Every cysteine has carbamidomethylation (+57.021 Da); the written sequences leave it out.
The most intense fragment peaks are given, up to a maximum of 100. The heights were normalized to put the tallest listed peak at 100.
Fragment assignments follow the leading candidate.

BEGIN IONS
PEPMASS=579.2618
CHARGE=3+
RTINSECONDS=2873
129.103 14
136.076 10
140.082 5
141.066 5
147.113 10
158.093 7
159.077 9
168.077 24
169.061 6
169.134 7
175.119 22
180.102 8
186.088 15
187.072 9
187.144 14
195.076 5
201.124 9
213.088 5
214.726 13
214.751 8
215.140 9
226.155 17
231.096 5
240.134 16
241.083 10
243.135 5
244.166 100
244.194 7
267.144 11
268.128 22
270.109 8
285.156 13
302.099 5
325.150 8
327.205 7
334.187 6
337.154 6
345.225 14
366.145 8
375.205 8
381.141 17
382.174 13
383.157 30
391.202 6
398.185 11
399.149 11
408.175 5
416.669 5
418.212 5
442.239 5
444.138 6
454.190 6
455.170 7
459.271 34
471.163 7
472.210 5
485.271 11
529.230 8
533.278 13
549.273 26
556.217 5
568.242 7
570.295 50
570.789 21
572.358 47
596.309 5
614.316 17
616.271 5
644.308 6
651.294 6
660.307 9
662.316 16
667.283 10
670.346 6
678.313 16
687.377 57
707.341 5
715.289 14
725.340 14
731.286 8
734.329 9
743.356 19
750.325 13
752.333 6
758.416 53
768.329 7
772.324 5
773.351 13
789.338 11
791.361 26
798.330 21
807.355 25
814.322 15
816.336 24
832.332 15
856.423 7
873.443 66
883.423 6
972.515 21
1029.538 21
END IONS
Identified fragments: 147.113 -> y1 +K, 244.166 -> y2 +P, 375.205 -> y3 +M, 533.278 -> y5 +GT, 267.144 -> y5++, 662.316 -> y6 +E, 791.361 -> y7 +E, 398.185 -> b3 +LM(+15.99)H, 731.286 -> b6 +M(+15.99)AD, 366.145 -> b6++, 832.332 -> b7 +T, 416.669 -> b7++, 129.103 -> y1-H2O, 226.155 -> y2-H2O, 644.308 -> y6-H2O, 773.351 -> y7-H2O, 334.187 -> b3-CH4SO, 667.283 -> b6-CH4SO, 768.329 -> b7-CH4SO, 814.322 -> b7-H2O
Best match: LM(+15.99)HM(+15.99)ADTIEEGTMPK (85%); or LM(+15.99)HMADTIEEGTM(+15.99)PK (10%)
The fragments leave the site open.
Chemical formula: C71H118N18O26S3
Monoisotopic mass: 1734.7627 Da
Backbone bonds with an ion: 9 of 14
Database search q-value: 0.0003
Likely co-fragmented peptide: QGVDADINGLR (2+), giving 175.119 -> y1, 186.088 -> b2, 285.156 -> b3, 345.225 -> y3, 687.377 -> y6, 758.416 -> y7, 873.443 -> y8, 972.515 -> y9, 1029.538 -> y10

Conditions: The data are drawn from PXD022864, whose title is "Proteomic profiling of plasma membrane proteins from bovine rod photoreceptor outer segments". The study's record names Bos taurus and Mus musculus. Sample conditions: material: retina serial section; section number: 2. Proteins were digested with trypsin. Data were collected with HCD fragmentation on Q Exactive HF.